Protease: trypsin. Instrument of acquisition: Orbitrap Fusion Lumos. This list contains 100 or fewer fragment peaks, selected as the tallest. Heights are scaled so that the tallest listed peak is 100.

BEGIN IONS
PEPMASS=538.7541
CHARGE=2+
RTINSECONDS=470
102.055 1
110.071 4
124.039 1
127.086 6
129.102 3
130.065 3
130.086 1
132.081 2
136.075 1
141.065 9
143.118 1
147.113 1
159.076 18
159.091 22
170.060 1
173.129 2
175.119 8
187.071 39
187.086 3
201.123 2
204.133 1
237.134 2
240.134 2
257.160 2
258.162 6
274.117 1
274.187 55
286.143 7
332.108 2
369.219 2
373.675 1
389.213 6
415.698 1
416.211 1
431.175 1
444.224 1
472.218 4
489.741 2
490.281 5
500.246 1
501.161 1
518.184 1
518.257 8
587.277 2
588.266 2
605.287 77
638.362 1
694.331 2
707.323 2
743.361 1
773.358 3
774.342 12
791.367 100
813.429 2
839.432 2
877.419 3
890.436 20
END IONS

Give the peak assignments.
immonium E at 102.055 | a2 at 159.076 | immonium W at 159.091 | y1 at 175.119 | b2 at 187.071 | y2-17 at 257.160 | internal WS at 274.117 | y2 at 274.187 | internal SED at 332.108 | y3 at 389.213 | internal SEDV at 431.175 | a4 at 444.224 | b4 at 472.218 | y4-18 at 500.246 | internal WSED at 518.184 | y4 at 518.257 | y5-18 at 587.277 | y5-17 at 588.266 | y5 at 605.287 | y6-18 at 773.358 | y6-17 at 774.342 | y6 at 791.367 | y7 at 890.436

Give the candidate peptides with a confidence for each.
GEVWSEDVR - 99%

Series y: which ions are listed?
y1, y2, y3, y4, y5, y6 and y7.

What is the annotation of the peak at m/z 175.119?
The peak at m/z 175.119 is y1: the last residue (R), charge 1+.

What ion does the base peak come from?
The signal at m/z 791.367 is annotated y6: the last 6 residues (WSEDVR), charge 1+.

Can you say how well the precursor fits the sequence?
Calculated m/z: 538.7540; error: +0.2 ppm.